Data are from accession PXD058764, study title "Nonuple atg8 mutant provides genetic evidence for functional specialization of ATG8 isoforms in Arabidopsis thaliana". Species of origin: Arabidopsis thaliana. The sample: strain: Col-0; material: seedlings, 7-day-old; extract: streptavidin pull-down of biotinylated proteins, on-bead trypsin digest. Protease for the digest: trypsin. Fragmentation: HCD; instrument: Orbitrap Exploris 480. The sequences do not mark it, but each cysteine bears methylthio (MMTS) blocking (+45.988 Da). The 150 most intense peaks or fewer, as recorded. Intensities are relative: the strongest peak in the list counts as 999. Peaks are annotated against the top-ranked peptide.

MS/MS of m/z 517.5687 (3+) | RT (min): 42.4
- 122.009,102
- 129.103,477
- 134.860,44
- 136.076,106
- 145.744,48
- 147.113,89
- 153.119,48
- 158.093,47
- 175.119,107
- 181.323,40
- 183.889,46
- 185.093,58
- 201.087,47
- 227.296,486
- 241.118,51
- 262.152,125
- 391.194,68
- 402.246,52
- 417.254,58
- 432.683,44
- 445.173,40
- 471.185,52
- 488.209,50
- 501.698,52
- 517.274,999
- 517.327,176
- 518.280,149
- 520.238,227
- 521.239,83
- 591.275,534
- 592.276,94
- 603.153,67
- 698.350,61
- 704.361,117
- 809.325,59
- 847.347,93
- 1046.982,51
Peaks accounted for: 158.09 -> y1-NH3; 175.12 -> y1; 262.15 -> y2; 391.19 -> y3; 471.19 -> internal PSGDN; 520.24 -> y4; 521.24 -> y4 M+1; 591.28 -> y5; 592.28 -> y5 M+1; 698.35 -> b7; 704.36 -> y6; 847.35 -> b8
Matches:
1) VKPSGDNCLAEESR, very high
PTMs: only the fixed ones
Formula: C61H103N19O24S2
Calculated monoisotopic mass: 1549.6865 Da
Mass error: -1.4 ppm